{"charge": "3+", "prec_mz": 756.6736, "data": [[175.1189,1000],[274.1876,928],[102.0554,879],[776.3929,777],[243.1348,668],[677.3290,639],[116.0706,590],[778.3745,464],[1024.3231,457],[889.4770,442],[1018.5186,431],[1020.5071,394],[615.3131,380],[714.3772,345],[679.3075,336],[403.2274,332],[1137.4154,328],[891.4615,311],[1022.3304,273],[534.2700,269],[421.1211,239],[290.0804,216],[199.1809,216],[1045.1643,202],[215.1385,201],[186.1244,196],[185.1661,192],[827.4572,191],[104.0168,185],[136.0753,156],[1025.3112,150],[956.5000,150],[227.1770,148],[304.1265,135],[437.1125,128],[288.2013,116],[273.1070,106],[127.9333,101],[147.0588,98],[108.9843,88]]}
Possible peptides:
1. C[+71.0371]DM[+15.9949]VDDEELLELVE[+14.0157]MEVR: 0.40
Precursor neutral mass: 2266.999 Da
Interpreted peaks:
102.0554 → imm(E)
147.0588 → a1
175.1189 → y1
199.1809 → internal LL-CO
215.1385 → internal EL-CO
227.1770 → internal LL
243.1348 → internal EL
274.1876 → y2
290.0804 → b2
403.2274 → y3
437.1125 → b3
534.2700 → y4
677.3290 → y5
776.3929 → y6
889.4770 → y7
1018.5186 → y8
1024.3231 → b8
1137.4154 → b9

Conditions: Source species: Bacillus subtilis subsp. subtilis str. 168. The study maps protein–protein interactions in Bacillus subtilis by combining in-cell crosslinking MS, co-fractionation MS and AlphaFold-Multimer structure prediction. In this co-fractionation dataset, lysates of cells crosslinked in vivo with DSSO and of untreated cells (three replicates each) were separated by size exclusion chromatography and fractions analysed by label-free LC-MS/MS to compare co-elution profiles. The sample: strain: 168. Protease: trypsin. Spectra from Q Exactive.